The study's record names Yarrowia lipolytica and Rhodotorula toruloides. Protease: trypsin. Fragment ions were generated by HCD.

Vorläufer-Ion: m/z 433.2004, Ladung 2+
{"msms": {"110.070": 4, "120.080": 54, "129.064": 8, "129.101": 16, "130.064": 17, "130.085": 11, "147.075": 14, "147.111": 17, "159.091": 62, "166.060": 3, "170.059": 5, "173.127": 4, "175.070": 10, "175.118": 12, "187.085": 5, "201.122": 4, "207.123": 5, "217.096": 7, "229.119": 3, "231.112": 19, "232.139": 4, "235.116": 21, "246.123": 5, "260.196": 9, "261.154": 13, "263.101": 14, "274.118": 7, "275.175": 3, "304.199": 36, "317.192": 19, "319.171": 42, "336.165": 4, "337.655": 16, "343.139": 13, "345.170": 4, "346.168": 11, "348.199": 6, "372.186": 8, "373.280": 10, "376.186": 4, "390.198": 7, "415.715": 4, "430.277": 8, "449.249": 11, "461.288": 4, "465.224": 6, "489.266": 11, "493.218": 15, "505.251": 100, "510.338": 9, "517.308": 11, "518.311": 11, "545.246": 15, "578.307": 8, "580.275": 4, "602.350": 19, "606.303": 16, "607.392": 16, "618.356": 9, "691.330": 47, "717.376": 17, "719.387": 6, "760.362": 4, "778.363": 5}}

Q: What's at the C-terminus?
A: Arginine (R)

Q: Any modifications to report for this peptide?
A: No modifications to list.

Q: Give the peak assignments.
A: 175.118 (y1 +R), 232.139 (y2 +G), 319.171 (y3 +S), 505.251 (y4 +W), 691.330 (y5 +W), 346.168 (y5(2+)), 778.363 (y6 +S), 175.070 (b2 +SS), 337.655 (y5-NH3(2+)), 343.139 (b3-H2O), 147.075 (a2), 159.091 (imm. W)

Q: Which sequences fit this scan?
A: SSWWSGR (0.99)

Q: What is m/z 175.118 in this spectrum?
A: For m/z 175.118, the assignment is y1: the last residue (R), charge 1+.

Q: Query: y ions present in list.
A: y1, y2, y3, y4, y5 and y6.